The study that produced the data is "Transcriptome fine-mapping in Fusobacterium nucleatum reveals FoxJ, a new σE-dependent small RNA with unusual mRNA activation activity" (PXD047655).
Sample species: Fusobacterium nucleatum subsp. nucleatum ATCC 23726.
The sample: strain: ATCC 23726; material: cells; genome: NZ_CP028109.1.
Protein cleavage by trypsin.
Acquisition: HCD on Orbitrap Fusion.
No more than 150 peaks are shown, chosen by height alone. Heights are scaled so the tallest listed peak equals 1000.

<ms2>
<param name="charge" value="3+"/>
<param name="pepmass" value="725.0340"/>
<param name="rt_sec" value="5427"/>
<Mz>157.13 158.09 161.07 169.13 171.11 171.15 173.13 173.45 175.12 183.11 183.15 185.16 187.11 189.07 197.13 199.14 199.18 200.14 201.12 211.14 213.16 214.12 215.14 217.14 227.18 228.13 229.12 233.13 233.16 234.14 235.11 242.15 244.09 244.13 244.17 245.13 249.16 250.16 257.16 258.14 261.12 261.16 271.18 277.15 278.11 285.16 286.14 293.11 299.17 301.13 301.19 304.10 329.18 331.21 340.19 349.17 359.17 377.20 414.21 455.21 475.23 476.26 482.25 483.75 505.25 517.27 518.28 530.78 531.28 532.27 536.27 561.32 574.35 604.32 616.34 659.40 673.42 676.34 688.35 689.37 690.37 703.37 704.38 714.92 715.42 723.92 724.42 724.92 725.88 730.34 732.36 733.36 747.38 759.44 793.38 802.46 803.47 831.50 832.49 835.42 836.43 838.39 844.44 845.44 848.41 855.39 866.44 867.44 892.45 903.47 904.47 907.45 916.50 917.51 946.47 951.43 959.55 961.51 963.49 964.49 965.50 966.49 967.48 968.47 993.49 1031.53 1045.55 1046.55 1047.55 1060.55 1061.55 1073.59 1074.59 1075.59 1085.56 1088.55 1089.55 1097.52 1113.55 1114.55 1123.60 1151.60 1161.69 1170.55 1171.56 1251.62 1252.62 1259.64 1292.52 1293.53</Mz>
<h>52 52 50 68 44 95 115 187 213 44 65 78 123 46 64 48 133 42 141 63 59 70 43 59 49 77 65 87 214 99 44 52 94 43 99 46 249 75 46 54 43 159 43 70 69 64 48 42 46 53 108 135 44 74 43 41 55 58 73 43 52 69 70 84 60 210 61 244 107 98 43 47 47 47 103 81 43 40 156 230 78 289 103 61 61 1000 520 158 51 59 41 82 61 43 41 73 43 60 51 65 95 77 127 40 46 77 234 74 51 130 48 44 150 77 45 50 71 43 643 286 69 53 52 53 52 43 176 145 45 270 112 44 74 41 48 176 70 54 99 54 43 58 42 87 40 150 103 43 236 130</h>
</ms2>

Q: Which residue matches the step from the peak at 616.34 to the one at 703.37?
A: The difference is 87.03, which corresponds to serine (S), residue mass 87.03.

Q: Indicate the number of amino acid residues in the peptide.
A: The peptide has 18 residues.

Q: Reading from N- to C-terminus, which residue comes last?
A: Residue: arginine (R).

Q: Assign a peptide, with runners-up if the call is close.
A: KFYLHYNFPPYSVGEVGR (0.99)

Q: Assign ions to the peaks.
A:
158.09 → y1-NH3
175.12 → y1
244.13 → int SVG
286.14 → int VGE
331.21 → y3
359.17 → int NFP
414.21 → int YLH
475.23 → b7-NH3++
482.25 → y9++
483.75 → b7++
517.27 → y5
518.28 → y5 13C
530.78 → y10++
531.28 → y10++ 13C
616.34 → y6
703.37 → y7
704.38 → y7 13C
866.44 → y8
867.44 → y8 13C
946.47 → y9-NH3
963.49 → y9
964.49 → y9 13C
965.50 → y9 13C2
966.49 → b7
1060.55 → y10
1061.55 → y10 13C
1085.56 → a8
1113.55 → b8
1114.55 → b8 13C